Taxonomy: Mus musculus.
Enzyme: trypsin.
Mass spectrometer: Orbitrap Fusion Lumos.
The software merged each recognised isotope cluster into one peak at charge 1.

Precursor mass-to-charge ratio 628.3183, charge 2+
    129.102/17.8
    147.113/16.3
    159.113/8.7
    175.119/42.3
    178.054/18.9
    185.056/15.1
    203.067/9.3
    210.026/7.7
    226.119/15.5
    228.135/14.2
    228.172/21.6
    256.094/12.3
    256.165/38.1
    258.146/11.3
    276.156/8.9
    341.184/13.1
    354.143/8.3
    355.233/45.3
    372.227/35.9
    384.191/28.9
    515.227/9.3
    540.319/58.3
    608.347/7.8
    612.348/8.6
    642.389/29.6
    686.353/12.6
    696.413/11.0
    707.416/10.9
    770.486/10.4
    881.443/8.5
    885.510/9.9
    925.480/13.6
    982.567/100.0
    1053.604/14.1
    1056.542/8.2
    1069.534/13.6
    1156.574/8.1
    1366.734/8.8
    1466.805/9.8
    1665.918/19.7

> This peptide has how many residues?
14 residues.

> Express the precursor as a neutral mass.
It is 1254.622 Da, since (m/z − 1.00728) × 2 gives that value.

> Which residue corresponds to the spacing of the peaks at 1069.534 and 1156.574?
Measured gap 87.040 versus residue mass 87.032: a match to serine (S).

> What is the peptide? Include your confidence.
VSGSGGDGVPAPQK
How sure: 0.99

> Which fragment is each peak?
129.102  y1-H2O
147.113  y1
159.113  a2
226.119  b3-H2O
258.146  y2-NH3
372.227  y3
540.319  y5
696.413  y7
925.480  y10
1069.534  y12
1156.574  y13